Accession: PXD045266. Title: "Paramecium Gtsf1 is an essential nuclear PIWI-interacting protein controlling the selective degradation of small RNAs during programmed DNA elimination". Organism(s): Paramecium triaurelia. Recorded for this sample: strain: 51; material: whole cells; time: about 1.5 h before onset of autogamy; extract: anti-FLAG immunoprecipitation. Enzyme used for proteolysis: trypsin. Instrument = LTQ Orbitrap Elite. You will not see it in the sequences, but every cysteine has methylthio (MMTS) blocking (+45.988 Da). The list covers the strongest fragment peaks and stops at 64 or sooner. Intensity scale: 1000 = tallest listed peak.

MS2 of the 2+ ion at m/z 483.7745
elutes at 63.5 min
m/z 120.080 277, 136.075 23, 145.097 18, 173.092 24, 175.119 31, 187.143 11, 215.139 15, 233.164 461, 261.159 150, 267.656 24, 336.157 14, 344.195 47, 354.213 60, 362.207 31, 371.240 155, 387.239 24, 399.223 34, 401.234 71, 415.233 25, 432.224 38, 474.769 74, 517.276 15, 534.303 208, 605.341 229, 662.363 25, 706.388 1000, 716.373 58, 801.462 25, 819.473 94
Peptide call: FLTAYPVR (confidence 99%)
Mods: none
Formula: C47H71N11O11
Calculated monoisotopic mass: 965.5335 Da
Backbone bonds with an ion: 6 of 7
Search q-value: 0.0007
Annotated peaks:
mz,ion
706.388,y6
233.164,a2
120.080,F immonium
605.341,y5
534.303,y4
371.240,y3
261.159,b2
819.473,y7
474.769,parent-H2O(2+)
401.234,y7-H2O(2+)
354.213,y3-NH3
344.195,b3-H2O
362.207,b3
175.119,y1
415.233,b4-H2O
801.462,y7-H2O
173.092,TA internal
267.656,y4(2+)
136.075,Y immonium
145.097,TA-CO internal
517.276,y4-NH3
215.139,LT internal
336.157,TAY internal
187.143,LT-CO internal